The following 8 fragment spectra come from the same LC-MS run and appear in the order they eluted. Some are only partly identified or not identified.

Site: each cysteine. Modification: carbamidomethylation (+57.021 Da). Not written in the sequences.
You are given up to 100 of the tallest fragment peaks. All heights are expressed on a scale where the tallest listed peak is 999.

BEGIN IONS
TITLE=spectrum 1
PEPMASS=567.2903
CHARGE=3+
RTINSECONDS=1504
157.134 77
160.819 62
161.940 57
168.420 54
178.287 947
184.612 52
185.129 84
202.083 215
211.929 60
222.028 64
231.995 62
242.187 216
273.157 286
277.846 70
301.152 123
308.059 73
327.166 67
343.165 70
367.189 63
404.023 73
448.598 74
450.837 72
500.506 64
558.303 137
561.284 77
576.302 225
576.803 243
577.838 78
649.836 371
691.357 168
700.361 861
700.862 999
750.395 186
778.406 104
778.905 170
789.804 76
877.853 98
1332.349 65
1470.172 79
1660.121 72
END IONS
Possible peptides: {"SGGVTFAAR[Methyl]PQDHSQK": "20%", "SGGVTFAARPQD[Methyl]HSQK": "15%", "something else": "65%"}
Same sequence; the site is what is uncertain.
Marked peaks for the leading candidate:
* 576.30 = y10(2+)
* 649.84 = y11(2+)
* 700.36 = y12(2+)
* 778.41 = y14(2+)
* 202.08 = b3
* 301.15 = b4
* 691.36 = y12-H2O(2+)
* 273.16 = a4
* 561.28 = precursor-H2O(3+)
* 576.80 = y10(2+) iso1
* 700.86 = y12(2+) iso1
* 778.91 = y14(2+) iso1

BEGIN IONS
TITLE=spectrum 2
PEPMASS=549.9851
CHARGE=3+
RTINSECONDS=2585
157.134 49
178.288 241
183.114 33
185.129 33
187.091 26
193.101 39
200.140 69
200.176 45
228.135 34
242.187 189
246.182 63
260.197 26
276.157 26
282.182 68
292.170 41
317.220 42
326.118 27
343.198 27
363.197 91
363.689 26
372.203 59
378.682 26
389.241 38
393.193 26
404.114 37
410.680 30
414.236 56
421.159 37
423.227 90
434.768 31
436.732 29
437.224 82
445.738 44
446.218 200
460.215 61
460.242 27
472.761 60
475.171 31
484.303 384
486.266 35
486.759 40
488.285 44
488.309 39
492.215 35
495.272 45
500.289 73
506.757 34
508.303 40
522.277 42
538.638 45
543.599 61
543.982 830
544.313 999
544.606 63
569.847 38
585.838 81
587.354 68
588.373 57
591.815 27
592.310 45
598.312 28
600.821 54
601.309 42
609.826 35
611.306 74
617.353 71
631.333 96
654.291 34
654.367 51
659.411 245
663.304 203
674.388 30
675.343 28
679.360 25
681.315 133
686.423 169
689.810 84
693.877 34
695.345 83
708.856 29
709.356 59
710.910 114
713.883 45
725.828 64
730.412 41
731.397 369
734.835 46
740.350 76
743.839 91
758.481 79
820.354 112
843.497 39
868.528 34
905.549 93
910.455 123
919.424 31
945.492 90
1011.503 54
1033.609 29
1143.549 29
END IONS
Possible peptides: {"QVLHHQFVASALAVK": "99%"}
Modified residues: none; Peptide ends: one end was not made by the enzyme
Marked peaks:
* 246.18 = y2
* 317.22 = y3
* 588.37 = y6
* 659.41 = y7
* 758.48 = y8
* 905.55 = y9
* 1033.61 = y10
* 585.84 = y11(2+)
* 654.37 = y12(2+)
* 710.91 = y13(2+)
* 228.14 = b2
* 372.20 = b6(2+)
* 445.74 = b7(2+)
* 495.27 = b8(2+)
* 609.83 = b11(2+)
* 508.30 = y10-H2O(2+)
* 598.31 = b5-NH3
* 363.20 = b6-H2O(2+)
* 363.69 = b6-NH3(2+)
* 436.73 = b7-H2O(2+)
* 437.22 = b7-NH3(2+)
* 486.27 = b8-H2O(2+)
* 486.76 = b8-NH3(2+)
* 522.28 = b9-NH3(2+)
* 600.82 = b11-H2O(2+)
* 601.31 = b11-NH3(2+)
* 200.14 = a2
* 543.98 = precursor-H2O(3+)
* 544.31 = precursor-NH3(3+)
* 157.13 = internal-AL-CO
* 185.13 = internal-AL
* 343.20 = internal-ASAL

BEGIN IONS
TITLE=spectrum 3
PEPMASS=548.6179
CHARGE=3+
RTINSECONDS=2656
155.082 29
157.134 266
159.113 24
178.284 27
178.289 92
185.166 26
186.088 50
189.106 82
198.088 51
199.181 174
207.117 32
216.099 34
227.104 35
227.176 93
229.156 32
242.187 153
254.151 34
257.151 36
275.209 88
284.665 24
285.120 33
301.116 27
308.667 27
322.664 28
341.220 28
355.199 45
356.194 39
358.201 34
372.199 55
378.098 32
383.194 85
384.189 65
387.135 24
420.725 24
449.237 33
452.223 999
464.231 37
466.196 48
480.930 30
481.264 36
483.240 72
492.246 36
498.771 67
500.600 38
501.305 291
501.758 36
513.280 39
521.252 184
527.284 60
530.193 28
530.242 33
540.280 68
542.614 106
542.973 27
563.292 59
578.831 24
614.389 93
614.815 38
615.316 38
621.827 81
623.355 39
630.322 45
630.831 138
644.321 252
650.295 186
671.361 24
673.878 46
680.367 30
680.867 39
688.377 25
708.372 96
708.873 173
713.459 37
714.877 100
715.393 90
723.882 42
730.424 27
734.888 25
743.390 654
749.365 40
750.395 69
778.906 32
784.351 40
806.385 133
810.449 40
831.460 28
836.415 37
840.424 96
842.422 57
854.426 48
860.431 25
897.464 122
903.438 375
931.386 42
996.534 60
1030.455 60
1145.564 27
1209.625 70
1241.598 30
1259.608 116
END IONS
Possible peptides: {"SGAS[Dehydrated]VGIDDM[Oxidation]VIPEKK": "30%", "SGASVGID[Dehydrated]DM[Oxidation]VIPEKK": "25%", "SGASVGIDD[Dehydrated]M[Oxidation]VIPEKK": "25%", "something else": "20%"}
Same sequence; the site is what is uncertain.
Marked peaks for the leading candidate:
* 275.21 = y2
* 501.31 = y4
* 614.39 = y5
* 713.46 = y6
* 630.83 = y11(2+)
* 680.37 = y12(2+)
* 714.88 = y13(2+)
* 750.40 = y14(2+)
* 500.60 = y14(3+)
* 778.91 = y15(2+)
* 216.10 = b3
* 285.12 = b4
* 384.19 = b5
* 784.35 = b9
* 931.39 = b10
* 1030.46 = b11
* 749.37 = b15(2+)
* 621.83 = y11-H2O(2+)
* 671.36 = y12-H2O(2+)
* 198.09 = b3-H2O
* 356.19 = a5
* 527.28 = precursor-CH4SO(3+)
* 542.61 = precursor-H2O(3+)
* 680.87 = y12(2+) iso1

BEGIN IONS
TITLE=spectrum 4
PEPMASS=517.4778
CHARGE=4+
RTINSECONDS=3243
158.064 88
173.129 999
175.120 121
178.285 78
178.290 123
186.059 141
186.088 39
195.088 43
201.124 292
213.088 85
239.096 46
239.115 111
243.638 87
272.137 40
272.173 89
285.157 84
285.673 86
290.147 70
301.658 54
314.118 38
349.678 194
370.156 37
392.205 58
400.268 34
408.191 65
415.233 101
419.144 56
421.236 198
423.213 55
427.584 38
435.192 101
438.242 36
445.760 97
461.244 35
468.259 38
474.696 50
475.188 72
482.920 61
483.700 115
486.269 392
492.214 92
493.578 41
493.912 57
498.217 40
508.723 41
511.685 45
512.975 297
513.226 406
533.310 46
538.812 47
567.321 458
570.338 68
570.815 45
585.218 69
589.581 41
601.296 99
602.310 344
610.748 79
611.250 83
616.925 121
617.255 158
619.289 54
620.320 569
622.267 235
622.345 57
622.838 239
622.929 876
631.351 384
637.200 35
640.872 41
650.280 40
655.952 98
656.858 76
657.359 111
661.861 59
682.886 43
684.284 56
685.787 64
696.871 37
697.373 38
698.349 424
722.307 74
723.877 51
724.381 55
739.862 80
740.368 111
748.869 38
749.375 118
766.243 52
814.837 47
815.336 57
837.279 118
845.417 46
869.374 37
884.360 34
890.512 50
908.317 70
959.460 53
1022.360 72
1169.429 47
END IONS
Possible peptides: no peptide assigned

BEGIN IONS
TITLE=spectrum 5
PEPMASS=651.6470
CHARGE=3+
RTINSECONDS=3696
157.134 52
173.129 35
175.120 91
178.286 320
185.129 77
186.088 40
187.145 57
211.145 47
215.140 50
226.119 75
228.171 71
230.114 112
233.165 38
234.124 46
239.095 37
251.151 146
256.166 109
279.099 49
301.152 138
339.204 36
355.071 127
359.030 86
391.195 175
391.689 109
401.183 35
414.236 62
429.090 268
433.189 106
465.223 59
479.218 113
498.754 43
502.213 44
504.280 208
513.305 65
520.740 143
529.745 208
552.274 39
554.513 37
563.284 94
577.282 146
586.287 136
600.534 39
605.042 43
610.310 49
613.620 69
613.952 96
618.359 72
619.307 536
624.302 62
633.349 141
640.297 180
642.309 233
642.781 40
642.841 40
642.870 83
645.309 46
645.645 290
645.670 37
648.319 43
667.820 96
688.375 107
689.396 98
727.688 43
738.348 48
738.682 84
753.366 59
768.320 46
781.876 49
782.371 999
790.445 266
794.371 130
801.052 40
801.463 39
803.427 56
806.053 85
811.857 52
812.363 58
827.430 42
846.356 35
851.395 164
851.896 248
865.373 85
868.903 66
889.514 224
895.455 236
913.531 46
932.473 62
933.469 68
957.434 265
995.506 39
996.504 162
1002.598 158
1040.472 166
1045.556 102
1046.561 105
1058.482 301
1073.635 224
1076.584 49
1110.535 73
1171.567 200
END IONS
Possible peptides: {"LKDGED[Dehydrated]PGYTLYDLSER": "40%", "LKDGE[Dehydrated]DPGYTLYDLSER": "35%", "LKD[Dehydrated]GEDPGYTLYDLSER": "10%", "something else": "15%"}
Same sequence; the site is what is uncertain.
Marked peaks for the leading candidate:
* 175.12 = y1
* 391.20 = y3
* 504.28 = y4
* 619.31 = y5
* 782.37 = y6
* 391.69 = y6(2+)
* 895.46 = y7
* 996.50 = y8
* 498.75 = y8(2+)
* 613.95 = y16(3+)
* 414.24 = b4
* 640.30 = b6
* 794.37 = b8
* 957.43 = b9
* 479.22 = b9(2+)
* 1058.48 = b10
* 529.75 = b10(2+)
* 1171.57 = b11
* 586.29 = b11(2+)
* 667.82 = b12(2+)
* 781.88 = b14(2+)
* 301.15 = y5-H2O(2+)
* 648.32 = y11-H2O(2+)
* 339.20 = b3-H2O
* 1040.47 = b10-H2O
* 520.74 = b10-H2O(2+)
* 577.28 = b11-H2O(2+)
* 645.65 = precursor-H2O(3+)
* 187.15 = internal-TL-CO
* 215.14 = internal-TL
* 279.10 = internal-YD

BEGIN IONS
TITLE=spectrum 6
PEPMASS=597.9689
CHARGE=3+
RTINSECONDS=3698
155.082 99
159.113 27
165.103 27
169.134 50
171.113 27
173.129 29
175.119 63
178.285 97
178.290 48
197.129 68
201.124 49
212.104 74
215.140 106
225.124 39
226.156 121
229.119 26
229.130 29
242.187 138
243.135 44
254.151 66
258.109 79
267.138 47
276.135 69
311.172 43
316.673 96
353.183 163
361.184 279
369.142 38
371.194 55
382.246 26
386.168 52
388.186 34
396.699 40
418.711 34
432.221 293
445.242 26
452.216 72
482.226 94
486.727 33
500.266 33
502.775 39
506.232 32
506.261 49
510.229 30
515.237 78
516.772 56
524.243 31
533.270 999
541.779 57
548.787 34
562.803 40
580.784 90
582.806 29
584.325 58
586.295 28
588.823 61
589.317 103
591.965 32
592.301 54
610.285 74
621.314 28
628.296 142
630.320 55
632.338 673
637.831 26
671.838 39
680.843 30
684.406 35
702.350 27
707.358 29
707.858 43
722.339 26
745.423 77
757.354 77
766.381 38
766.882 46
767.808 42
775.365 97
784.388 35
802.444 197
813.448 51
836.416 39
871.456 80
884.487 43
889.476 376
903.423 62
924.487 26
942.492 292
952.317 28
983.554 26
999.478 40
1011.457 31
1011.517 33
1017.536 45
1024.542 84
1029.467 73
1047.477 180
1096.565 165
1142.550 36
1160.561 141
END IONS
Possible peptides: {"EIQEQFQSGLVTAGER": "99%"}
Modified residues: none; Peptide ends: one end was not made by the enzyme
Marked peaks:
* 175.12 = y1
* 361.18 = y3
* 432.22 = y4
* 533.27 = y5
* 267.14 = y5(2+)
* 632.34 = y6
* 316.67 = y6(2+)
* 745.42 = y7
* 802.44 = y8
* 889.48 = y9
* 445.24 = y9(2+)
* 1017.54 = y10
* 582.81 = y11(2+)
* 243.14 = b2
* 371.19 = b3
* 628.30 = b5
* 775.37 = b6
* 903.42 = b7
* 1047.48 = b9
* 1160.56 = b10
* 500.27 = y10-H2O(2+)
* 637.83 = y12-H2O(2+)
* 702.35 = y13-H2O(2+)
* 766.38 = y14-H2O(2+)
* 225.12 = b2-H2O
* 353.18 = b3-H2O
* 482.23 = b4-H2O
* 610.29 = b5-H2O
* 757.35 = b6-H2O
* 1029.47 = b9-H2O
* 1142.55 = b10-H2O
* 215.14 = a2
* 591.97 = precursor-H2O(3+)
* 171.11 = internal-GL
* 173.13 = internal-VT-CO
* 201.12 = internal-VT
* 258.11 = internal-QE
* 276.14 = internal-QF
* 386.17 = internal-QEQ
* 592.30 = precursor-H2O(3+) iso1
* 766.88 = y14-H2O(2+) iso1

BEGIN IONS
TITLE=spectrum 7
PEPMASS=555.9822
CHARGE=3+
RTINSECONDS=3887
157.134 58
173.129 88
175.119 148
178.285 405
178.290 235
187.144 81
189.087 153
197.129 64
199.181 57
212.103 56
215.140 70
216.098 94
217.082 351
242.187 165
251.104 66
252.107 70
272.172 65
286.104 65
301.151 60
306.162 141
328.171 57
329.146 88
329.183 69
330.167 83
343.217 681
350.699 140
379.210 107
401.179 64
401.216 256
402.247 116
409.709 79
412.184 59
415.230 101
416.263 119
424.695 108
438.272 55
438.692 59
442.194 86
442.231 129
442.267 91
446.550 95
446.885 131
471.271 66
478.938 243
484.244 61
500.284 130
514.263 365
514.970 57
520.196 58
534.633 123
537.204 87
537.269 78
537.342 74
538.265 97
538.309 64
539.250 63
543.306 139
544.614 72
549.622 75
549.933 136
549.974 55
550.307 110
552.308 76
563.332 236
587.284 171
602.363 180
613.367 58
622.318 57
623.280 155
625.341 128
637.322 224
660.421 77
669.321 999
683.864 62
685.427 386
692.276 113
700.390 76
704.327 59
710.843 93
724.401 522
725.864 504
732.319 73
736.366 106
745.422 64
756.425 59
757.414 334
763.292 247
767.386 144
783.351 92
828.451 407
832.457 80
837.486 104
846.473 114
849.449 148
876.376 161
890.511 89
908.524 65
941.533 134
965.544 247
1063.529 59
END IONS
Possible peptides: {"REDIPLLAGHFLQR as its M+1 isotope": "99%"}
Modified residues: none
Marked peaks:
* 175.12 = y1
* 416.26 = y3
* 563.33 = y4
* 700.39 = y5
* 350.70 = y5(2+)
* 757.41 = y6
* 379.21 = y6(2+)
* 828.45 = y7
* 941.53 = y8
* 471.27 = y8(2+)
* 401.18 = b3
* 514.26 = b4
* 306.16 = b5(2+)
* 724.40 = b6
* 837.49 = b7
* 908.52 = b8
* 965.54 = b9
* 625.34 = b11(2+)
* 890.51 = b8-H2O
* 549.97 = precursor-NH3(3+)
* 550.31 = precursor-NH3(3+) iso1

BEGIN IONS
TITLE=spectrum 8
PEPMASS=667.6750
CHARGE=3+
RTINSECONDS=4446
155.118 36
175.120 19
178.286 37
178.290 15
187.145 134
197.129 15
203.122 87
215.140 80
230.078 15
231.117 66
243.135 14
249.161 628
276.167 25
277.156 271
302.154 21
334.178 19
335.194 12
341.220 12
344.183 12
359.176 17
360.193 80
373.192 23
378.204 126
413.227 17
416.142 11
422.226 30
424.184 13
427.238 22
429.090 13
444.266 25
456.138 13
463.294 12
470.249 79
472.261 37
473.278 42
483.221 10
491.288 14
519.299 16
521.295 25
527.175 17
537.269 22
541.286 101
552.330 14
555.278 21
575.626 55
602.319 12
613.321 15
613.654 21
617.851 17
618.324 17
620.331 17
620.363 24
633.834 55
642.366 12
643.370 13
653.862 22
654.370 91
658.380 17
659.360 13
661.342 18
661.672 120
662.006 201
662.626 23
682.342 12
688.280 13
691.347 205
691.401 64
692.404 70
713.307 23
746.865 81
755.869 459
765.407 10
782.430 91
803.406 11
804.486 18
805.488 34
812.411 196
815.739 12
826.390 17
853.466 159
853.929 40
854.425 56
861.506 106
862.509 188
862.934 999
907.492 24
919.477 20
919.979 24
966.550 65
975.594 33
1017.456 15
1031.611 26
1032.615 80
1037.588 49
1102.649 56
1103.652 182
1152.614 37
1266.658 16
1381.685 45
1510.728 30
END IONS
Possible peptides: {"YITIEN[Deamidated]NDALAQLAGHTR": "98%"}
Modified residues: deamidation on N6
Marked peaks:
* 175.12 = y1
* 276.17 = y2
* 413.23 = y3
* 470.25 = y4
* 541.29 = y5
* 654.37 = y6
* 782.43 = y7
* 853.47 = y8
* 427.24 = y8(2+)
* 966.55 = y9
* 1037.59 = y10
* 519.30 = y10(2+)
* 1152.61 = y11
* 1266.66 = y12
* 633.83 = y12(2+)
* 1381.69 = y13
* 691.35 = y13(2+)
* 1510.73 = y14
* 755.87 = y14(2+)
* 812.41 = y15(2+)
* 862.93 = y16(2+)
* 575.63 = y16(3+)
* 919.48 = y17(2+)
* 613.32 = y17(3+)
* 277.16 = b2
* 378.20 = b3
* 491.29 = b4
* 620.33 = b5
* 765.41 = y7-NH3
* 682.34 = y13-H2O(2+)
* 746.87 = y14-H2O(2+)
* 803.41 = y15-H2O(2+)
* 853.93 = y16-H2O(2+)
* 360.19 = b3-H2O
* 473.28 = b4-H2O
* 602.32 = b5-H2O
* 1017.46 = b9-H2O
* 854.43 = b16-H2O(2+)
* 249.16 = a2
* 463.29 = a4
* 661.67 = precursor-H2O(3+)
* 187.15 = internal-IT-CO
* 197.13 = internal-IT-H2O
* 215.14 = internal-IT
* 230.08 = internal-N[Deamidated]N
* 243.14 = internal-IE
* 344.18 = internal-TIE
* 416.14 = internal-N[Deamidated]NDA
* 613.65 = y17(3+) iso1
* 662.01 = precursor-H2O(3+) iso1
* 919.98 = y17(2+) iso1

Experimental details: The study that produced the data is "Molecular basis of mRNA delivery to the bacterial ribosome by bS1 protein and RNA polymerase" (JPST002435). Species sampled: Escherichia coli. Whole-cell cross-linking of E. coli, RpoB pull-down, digestion, peptide size-exclusion chromatography fractionation; LC-MS/MS on Orbitrap Fusion Lumos. Sample details: fraction: peptide SEC fraction 10. Protease for the digest: trypsin. Note that the data were acquired on Orbitrap Fusion Lumos with HCD fragmentation.